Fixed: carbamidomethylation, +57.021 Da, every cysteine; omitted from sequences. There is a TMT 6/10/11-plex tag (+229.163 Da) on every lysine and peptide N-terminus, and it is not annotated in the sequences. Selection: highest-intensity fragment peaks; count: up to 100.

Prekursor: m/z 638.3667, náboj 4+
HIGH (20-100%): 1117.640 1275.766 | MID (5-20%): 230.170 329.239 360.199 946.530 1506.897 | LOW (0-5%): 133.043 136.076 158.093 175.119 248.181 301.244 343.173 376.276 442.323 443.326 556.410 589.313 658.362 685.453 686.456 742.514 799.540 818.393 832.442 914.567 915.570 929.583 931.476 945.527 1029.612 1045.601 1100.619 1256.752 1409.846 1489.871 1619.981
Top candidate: EALDCILPPTRPTDKPLR
Match probability: 0.90
Runners-up: none close
Modifications: only the fixed ones
Chemical formula: C107[13C]8H194N28[15N]2O32S
Precursor error: -1.1 ppm
Intensity explained: 18%
Interpreted peaks: 133.043 -> imm. C(cam) | 158.093 -> y1-NH3 | 175.119 -> y1 | 230.170 -> intact tag | 658.362 -> b4 | 742.514 -> y4 | 818.393 -> b5 | 931.476 -> b6 | 1409.846 -> y10 | 1489.871 -> y11-NH3 | 1506.897 -> y11 | 1619.981 -> y12

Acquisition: Derived from Homo sapiens. Recorded for this sample: material: esophageal biopsy; multiplexed: Barrett's esophagus, paired adjacent normal and non-Barrett's control biopsies. Protein cleavage by trypsin. The mass spectrometer used for acquisition was Q Exactive HF-X. Charge deconvolution was applied to those fragments whose charge was readable.